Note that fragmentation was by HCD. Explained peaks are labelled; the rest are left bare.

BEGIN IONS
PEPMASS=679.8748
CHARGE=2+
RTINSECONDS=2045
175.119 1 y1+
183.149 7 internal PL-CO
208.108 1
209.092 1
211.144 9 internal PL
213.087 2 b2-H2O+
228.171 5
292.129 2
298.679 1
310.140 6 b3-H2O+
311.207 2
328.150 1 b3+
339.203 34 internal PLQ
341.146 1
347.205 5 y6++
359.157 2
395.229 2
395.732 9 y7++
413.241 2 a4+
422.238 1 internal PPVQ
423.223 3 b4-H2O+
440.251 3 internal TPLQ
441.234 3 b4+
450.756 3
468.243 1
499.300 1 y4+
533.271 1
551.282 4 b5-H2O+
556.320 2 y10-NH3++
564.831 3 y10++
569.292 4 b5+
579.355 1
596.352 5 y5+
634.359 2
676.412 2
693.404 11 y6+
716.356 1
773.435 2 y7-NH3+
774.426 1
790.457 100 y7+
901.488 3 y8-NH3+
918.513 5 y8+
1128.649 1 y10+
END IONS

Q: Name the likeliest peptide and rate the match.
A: ETPLQPPPPVQR - near certain

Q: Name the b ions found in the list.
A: b3, b4 and b5.

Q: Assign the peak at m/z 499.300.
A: The ion y4+ accounts for m/z 499.300: the last 4 residues (PVQR), charge 1+.